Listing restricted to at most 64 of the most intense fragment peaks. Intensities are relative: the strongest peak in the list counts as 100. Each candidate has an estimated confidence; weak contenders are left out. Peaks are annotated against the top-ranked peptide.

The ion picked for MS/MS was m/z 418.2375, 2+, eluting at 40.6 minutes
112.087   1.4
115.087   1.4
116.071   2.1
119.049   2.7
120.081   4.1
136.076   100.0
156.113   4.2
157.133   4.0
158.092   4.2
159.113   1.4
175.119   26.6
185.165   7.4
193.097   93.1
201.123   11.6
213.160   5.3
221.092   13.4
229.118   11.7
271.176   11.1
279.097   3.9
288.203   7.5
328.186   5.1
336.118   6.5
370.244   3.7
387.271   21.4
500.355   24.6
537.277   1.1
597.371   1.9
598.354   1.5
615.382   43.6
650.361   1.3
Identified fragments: {"112.087": "imm R-17", "136.076": "imm Y", "158.092": "y1-17", "175.119": "y1", "185.165": "int. IV-28", "193.097": "a2", "201.123": "int. DI-28", "213.160": "int. IV", "221.092": "b2", "229.118": "int. DI", "271.176": "y2-17", "279.097": "int. YD", "288.203": "y2", "328.186": "int. DIV", "336.118": "b3", "370.244": "y3-17", "387.271": "y3", "500.355": "y4", "597.371": "y5-18", "598.354": "y5-17", "615.382": "y5"}
Likeliest peptide: GYDIVIR - very high
PTMs: none; Formula: C38H62N10O11; Calculated mass: 834.4600 Da; Explained intensity: 95%; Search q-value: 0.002; From protein: Cytochrome f (petA, Q31NV8); Location: 229-235; Organism: Synechococcus elongatus; Neutral mass: 834.460 Da; Stretches of unproven order: G1-Y2

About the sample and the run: The material is from Synechococcus elongatus PCC 7942 = FACHB-805. The sample: strain: PCC 7942; material: isolated thylakoid membranes; genotype: wild type; medium: BG11; treatment: growth light (40 µmol photons m-2 s-1); time: 14 days. Peptides were produced with trypsin as the protease. Data acquired on Q Exactive.